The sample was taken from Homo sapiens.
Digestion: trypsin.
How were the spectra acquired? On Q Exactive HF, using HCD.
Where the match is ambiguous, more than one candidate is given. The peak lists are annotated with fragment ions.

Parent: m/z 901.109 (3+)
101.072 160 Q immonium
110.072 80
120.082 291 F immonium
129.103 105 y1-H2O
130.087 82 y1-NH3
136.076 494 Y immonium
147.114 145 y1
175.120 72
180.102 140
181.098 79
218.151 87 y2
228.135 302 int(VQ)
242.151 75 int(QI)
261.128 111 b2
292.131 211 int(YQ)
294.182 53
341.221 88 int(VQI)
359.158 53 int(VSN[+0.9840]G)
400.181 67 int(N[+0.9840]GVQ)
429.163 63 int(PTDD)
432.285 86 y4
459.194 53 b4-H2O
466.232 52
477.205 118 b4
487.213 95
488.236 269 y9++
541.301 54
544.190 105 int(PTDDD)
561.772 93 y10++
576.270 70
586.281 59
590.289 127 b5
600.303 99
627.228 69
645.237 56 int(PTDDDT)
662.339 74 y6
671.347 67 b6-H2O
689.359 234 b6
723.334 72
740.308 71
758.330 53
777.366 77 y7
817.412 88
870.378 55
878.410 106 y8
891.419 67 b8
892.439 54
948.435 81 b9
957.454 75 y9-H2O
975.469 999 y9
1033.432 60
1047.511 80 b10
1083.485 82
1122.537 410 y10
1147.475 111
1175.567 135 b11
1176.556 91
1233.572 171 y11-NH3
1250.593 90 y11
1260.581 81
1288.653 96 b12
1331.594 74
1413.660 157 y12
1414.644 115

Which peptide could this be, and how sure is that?
LM[+15.9949]SELVSN[+0.9840]GVQIYQFPTDDDTIAK - 95%

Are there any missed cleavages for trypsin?
No missed sites.

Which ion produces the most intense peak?
m/z: 975.469 | Ion: y9 | Description: the last 9 residues (PTDDDTIAK), charge 1+

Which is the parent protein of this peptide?
Septin-10 (SEPTIN10, Q9P0V9), residues 225 to 248.

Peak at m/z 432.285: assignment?
That's y4 at m/z 432.285, in other words the last 4 residues (TIAK), charge 1+.